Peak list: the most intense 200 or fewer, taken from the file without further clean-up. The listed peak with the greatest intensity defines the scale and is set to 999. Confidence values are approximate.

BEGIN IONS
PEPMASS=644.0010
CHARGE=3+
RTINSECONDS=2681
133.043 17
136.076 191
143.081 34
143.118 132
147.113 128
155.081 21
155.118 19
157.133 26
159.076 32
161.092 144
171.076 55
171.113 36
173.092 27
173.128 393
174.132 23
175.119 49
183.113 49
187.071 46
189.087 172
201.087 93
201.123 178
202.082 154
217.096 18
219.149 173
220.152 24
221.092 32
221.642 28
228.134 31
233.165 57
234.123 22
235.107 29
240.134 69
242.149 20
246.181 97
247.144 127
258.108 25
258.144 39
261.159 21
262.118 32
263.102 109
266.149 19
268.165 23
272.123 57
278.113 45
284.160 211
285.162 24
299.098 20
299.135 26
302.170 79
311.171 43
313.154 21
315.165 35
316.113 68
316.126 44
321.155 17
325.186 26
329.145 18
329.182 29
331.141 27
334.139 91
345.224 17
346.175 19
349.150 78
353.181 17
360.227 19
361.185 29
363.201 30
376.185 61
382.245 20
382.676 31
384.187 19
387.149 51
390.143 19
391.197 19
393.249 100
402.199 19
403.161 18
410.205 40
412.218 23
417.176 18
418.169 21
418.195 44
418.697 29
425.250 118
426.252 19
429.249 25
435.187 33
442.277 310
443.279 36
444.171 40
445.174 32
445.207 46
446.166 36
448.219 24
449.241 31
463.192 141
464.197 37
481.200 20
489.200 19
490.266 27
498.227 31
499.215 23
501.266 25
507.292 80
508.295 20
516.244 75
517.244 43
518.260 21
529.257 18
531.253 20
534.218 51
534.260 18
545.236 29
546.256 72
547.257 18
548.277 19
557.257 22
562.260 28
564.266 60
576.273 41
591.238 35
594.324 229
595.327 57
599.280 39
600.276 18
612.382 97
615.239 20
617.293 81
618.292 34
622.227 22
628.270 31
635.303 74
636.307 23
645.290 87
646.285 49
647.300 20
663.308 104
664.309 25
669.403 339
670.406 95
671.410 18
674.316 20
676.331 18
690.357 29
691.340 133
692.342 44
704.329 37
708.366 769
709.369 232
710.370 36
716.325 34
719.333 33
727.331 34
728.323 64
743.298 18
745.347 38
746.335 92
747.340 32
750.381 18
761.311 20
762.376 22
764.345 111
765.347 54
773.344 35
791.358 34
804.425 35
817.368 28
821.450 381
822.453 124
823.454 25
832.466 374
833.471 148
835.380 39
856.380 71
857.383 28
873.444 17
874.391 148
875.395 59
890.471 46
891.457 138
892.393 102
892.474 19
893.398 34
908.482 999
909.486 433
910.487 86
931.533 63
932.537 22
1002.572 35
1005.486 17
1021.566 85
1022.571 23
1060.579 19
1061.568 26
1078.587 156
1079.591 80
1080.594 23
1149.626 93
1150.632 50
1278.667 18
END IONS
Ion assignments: y1 +R at 175.119, y3 +GL at 345.224, y4 +P at 442.277, y4^2 at 221.642, y6 +GI at 612.382, y7 +G at 669.403, y8 +Y at 832.466, y9 +V at 931.533, y10 +A at 1002.572, b2 +FV at 247.144, b3 +I at 360.227, y4-NH3 at 425.250, b4-H2O at 429.249, b7-H2O at 750.381, a2 at 219.149, Imm-C(cam) at 133.043, Imm-Y at 136.076, a2+i at 220.152, y4-NH3+i at 426.252, y4+i at 443.279, y7+i at 670.406, y7+2i at 671.410, y8+i at 833.471, y9+i at 932.537
Call: FVISYGTC[+57.0215]AVYGGIPGLR
Confidence in the match: good, 90%
PTMs: carbamidomethylation on C8 | Elemental formula: C89H136N22O24S | Calculated monoisotopic mass: 1928.9819 Da | Error: -0.4 ppm | Matched intensity: 17% | Bonds covered: 10 of 17 | Protein match: F420-non-reducing hydrogenase subunit G (mvhG, Q50782) | Residues: 82-99 | Protein's organism: Methanothermobacter thermautotrophicus | Neutral mass: 1928.981 Da | Order not fixed by the main ion series: F1-V2, S4-C8, G13-I14, G16-L17

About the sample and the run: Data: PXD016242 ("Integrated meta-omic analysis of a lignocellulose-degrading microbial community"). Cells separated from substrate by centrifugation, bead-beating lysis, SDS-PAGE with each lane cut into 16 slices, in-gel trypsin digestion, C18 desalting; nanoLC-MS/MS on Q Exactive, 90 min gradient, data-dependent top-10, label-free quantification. Sample conditions: organism: SEM1b microbial consortium (Ruminiclostridium thermocellum, Coprothermobacter proteolyticus, Methanothermobacter thermautotrophicus and others); material: cells from culture; medium: spruce cellulose medium; time: 13 h. Digested with trypsin. Instrument = Q Exactive; fragmentation = HCD.